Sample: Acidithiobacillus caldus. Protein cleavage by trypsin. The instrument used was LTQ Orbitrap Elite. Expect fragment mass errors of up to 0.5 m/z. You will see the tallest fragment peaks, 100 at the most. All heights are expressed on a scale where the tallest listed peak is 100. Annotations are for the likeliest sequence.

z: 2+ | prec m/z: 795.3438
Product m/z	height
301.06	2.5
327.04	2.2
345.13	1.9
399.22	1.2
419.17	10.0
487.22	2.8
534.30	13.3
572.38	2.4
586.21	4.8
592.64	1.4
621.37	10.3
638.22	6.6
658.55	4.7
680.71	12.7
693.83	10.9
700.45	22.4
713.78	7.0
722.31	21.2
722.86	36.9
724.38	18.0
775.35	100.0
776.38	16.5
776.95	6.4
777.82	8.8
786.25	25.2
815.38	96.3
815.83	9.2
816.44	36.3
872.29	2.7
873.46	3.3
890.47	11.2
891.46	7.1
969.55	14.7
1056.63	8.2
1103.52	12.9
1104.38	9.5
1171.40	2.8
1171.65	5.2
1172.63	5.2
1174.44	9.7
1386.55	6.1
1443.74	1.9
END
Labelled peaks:
419.17  y4
534.30  y5
621.37  y6
775.35  y8
890.47  y9
1103.52  y11
1174.44  y12
680.71  y14^2
724.38  y15^2
487.22  b6
700.45  b8
815.38  b9
969.55  b11
1056.63  b12
1171.65  b13
1386.55  b15
693.83  b15^2
1443.74  b16
722.31  b16^2
872.29  y9-H2O
873.46  y9-NH3
786.25  parent-H2O^2
776.38  y8 13C
891.46  y9 13C
1104.38  y11 13C
Top candidate: AASGEAGRDPGSDSQGQ
Reliability: secure
Competing matches: none
Mods: none
Theoretical neutral mass: 1588.6714 Da
Intensity explained: 76%
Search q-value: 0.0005
Source protein: Protein GrpE (grpE, A0A1E7YX74)
Measured neutral mass: 1588.673 Da
Order not shown by the fragments: G4-E5, G7-R8, P10-G11, S14-Q15